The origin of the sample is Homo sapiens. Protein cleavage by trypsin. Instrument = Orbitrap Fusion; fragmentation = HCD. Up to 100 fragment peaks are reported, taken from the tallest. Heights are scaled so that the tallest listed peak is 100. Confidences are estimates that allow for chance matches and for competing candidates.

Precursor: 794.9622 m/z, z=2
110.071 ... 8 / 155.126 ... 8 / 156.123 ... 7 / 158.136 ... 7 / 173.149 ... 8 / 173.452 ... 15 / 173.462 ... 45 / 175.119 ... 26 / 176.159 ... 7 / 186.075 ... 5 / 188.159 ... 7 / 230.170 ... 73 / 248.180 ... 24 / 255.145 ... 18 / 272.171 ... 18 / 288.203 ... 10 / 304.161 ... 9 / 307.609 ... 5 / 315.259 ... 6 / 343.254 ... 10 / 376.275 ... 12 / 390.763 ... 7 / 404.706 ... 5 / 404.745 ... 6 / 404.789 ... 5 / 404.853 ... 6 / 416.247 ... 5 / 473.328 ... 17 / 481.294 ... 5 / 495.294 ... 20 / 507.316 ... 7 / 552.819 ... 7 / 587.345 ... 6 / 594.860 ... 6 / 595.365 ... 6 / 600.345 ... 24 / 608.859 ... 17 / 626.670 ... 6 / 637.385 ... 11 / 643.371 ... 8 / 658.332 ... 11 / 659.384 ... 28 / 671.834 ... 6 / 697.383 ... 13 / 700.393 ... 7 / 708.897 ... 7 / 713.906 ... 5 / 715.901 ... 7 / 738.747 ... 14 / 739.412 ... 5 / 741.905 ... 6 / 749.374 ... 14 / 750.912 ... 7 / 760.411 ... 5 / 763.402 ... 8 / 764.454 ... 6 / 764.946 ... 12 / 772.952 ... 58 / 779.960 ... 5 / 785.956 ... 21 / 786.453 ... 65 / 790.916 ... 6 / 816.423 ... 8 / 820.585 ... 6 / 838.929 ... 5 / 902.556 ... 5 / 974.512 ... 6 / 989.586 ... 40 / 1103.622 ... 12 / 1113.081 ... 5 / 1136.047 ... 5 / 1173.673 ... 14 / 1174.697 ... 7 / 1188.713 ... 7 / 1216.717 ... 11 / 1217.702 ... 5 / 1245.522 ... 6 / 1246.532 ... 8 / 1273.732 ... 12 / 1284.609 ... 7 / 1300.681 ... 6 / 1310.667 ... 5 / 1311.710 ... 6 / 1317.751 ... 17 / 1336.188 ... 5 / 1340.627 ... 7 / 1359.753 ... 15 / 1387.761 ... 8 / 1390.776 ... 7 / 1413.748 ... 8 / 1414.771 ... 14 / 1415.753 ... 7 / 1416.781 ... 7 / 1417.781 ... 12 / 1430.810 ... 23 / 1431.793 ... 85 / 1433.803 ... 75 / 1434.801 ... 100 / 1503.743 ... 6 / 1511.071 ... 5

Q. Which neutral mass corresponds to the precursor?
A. The m/z less the proton mass (1.00728), all multiplied by 2, is 1587.910 Da.

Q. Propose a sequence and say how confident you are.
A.
  (tmt)-WK(tmt)SENITPR - 99%

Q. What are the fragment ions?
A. y(1)+ (175.119); y(2)+ (272.171); y(5)+ (600.345); y(7)+ (816.423); y(8)+ (1173.673); y(8)++ (587.345); b(1)+ (416.247); b(4)+ (989.586); b(4)++ (495.294); b(5)+ (1103.622); b(6)+ (1216.717); b(6)++ (608.859); b(7)+ (1317.751); b(7)++ (659.384); y(2)-NH3+ (255.145); a(6)+ (1188.713); p-H2O++ (785.956); p-NH3++ (786.453); whole tag (230.170)

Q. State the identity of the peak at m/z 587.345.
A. The ion observed at m/z 587.345 is y(8)++. It represents the last 8 residues (KSENITPR), charge 2+.

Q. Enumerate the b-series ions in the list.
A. b1, b4, b5, b6 and b7.